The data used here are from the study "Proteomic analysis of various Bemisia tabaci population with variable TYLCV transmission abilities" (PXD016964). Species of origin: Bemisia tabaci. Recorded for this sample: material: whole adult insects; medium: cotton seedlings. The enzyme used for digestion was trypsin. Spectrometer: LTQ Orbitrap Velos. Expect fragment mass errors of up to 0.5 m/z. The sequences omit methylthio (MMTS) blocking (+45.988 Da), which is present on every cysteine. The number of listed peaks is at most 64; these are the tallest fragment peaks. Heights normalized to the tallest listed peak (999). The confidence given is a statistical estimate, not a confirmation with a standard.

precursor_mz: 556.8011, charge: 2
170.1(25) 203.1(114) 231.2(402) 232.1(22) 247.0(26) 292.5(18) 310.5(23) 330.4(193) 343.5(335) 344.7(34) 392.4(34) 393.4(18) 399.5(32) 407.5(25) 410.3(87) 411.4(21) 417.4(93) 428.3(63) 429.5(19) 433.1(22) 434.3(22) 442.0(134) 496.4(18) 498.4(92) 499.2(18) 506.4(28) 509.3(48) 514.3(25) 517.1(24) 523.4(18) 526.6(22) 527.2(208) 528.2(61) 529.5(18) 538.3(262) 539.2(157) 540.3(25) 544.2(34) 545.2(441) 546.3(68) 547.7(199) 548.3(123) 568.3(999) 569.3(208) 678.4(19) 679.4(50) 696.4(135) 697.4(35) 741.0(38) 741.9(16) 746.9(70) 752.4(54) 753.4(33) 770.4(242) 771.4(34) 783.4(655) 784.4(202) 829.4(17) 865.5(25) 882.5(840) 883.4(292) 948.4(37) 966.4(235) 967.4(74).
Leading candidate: TEVSQPQPVK (almost certain)
PTMs: none | Molecular formula: C48H81N13O17 | Calculated monoisotopic mass: 1111.5873 Da | Protein: glycogenin glucosyltransferase (BEMITA_LOCUS7744, A0A9P0G568) | Organism: Bemisia tabaci | Measured neutral mass: 1111.588 Da
Ions assigned: 343.5 y3; 568.3 y5; 696.4 y6; 783.4 y7; 392.4 y7++; 882.5 y8; 442.0 y8++; 506.4 y9++; 231.2 b2; 330.4 b3; 417.4 b4; 545.2 b5; 770.4 b7; 966.4 b9; 679.4 y6-NH3; 865.5 y8-NH3; 527.2 b5-H2O; 752.4 b7-H2O; 948.4 b9-H2O; 203.1 a2; 547.7 precursor-H2O++; 546.3 b5 isotope; 569.3 y5 isotope; 697.4 y6 isotope; 771.4 b7 isotope; 784.4 y7 isotope; 883.4 y8 isotope; 967.4 b9 isotope